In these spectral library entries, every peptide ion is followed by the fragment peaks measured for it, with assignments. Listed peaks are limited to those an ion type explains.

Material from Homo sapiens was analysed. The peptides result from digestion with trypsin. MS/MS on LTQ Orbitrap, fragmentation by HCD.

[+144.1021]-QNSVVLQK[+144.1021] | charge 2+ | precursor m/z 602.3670
145.109 451 intact tag
273.167 181 b1
291.214 999 y1
387.210 117 b2
401.263 416 y2-H2O
402.246 804 y2-NH3
419.273 236 y2
446.247 71 a3
456.231 427 b3-H2O
474.240 106 b3
532.357 719 y3
545.314 82 a4
555.299 346 b4-H2O
573.308 167 b4
593.367 72 precursor-H2O(2+)
593.857 465 precursor-NH3(2+)
631.425 572 y4
672.379 399 b5
730.493 142 y5
785.464 111 b6
931.564 71 y7
Match probability: 0.99

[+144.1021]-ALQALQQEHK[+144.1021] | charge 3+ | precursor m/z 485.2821
110.071 214 immonium H
145.108 374 intact tag
291.215 999 y1
428.274 348 y2
429.296 72 a3
457.290 417 b3
479.279 71 precursor-H2O(3+)
479.609 167 precursor-NH3(3+)
528.327 409 b4
539.306 126 y3-H2O
641.410 97 b5
668.349 87 y4-NH3
Match probability: 0.99

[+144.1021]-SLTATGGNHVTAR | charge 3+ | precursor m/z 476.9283
110.071 103 immonium H
158.092 139 y1-NH3
175.119 431 y1
204.150 62 a1
232.145 127 b1
246.156 79 y2
329.193 65 y3-H2O
345.229 65 b2
347.203 576 y3
428.265 523 b3-H2O
446.272 999 b3
456.735 57 y9(2+)
471.254 193 precursor-NH3(3+)
492.255 70 b9(2+)
499.303 139 b4-H2O
517.313 102 b4
583.331 179 y5
600.351 94 b5-H2O
732.404 89 b7
794.389 52 y8-NH3
811.415 86 y8
846.447 72 b8
Match probability: 0.99

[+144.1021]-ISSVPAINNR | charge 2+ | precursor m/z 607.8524
141.102 31 int. PA-CO
145.108 140 intact tag
158.092 21 y1-NH3
169.097 36 int. PA
175.118 27 y1
230.198 60 a1
258.193 90 b1
345.224 44 b2
386.177 37 y3-NH3
403.204 45 y3
404.263 54 a3
414.247 396 b3-H2O
432.258 111 b3
503.331 115 a4
510.265 18 int. PAINN
513.316 307 b4-H2O
516.288 21 y4
531.326 36 b4
587.325 29 y5
598.846 39 precursor-H2O(2+)
667.352 91 y6-NH3
684.378 999 y6
699.415 18 b6
783.448 45 y7
870.477 34 y8
957.511 117 y9
Match probability: 0.99